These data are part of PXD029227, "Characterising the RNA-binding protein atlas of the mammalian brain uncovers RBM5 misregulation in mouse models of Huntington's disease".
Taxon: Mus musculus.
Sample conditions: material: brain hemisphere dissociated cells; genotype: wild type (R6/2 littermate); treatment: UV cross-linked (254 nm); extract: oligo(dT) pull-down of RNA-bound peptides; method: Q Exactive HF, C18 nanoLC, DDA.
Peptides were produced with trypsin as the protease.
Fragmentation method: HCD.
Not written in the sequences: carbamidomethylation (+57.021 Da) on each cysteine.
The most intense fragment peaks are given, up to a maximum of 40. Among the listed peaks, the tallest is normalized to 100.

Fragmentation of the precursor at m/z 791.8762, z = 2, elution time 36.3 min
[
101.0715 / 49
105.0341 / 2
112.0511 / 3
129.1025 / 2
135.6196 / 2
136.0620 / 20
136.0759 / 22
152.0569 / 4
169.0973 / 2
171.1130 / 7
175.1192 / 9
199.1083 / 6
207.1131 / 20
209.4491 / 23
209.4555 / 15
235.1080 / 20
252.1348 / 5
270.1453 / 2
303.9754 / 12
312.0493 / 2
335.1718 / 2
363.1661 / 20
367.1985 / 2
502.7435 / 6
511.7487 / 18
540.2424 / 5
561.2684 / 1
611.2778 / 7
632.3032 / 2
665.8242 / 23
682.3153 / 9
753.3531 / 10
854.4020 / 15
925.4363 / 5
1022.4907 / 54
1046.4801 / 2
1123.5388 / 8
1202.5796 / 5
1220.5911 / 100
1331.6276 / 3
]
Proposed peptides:
1. YAQPTPATAAAYSDR [near certain]
Modified residues: none
Chemical formula: C69H103N19O24
Theoretical neutral mass: 1581.7423 Da
Precursor mass error: -2.8 ppm
Cleavages seen: 11 of 14
Precursor neutral mass: 1581.738 Da
Labelled peaks: 1220.5911 -> y12, 1022.4907 -> y10, 101.0715 -> Imm-Q, 665.8242 -> y13-H2O 2+, 136.0759 -> Imm-Y, 363.1661 -> b3, 235.1080 -> b2, 207.1131 -> a2, 511.7487 -> y10 2+, 854.4020 -> y8, 753.3531 -> y7, 175.1192 -> y1, 682.3153 -> y6, 1123.5388 -> y11, 171.1130 -> PT-CO internal, 611.2778 -> y5, 502.7435 -> y10-H2O 2+, 199.1083 -> PT internal, 252.1348 -> TPA-H2O internal, 925.4363 -> y9, 1202.5796 -> y12-H2O, 540.2424 -> y4, 1331.6276 -> y13-NH3, 335.1718 -> a3, 169.0973 -> PA internal, 270.1453 -> TPA internal, 367.1985 -> PTPA internal, 561.2684 -> b5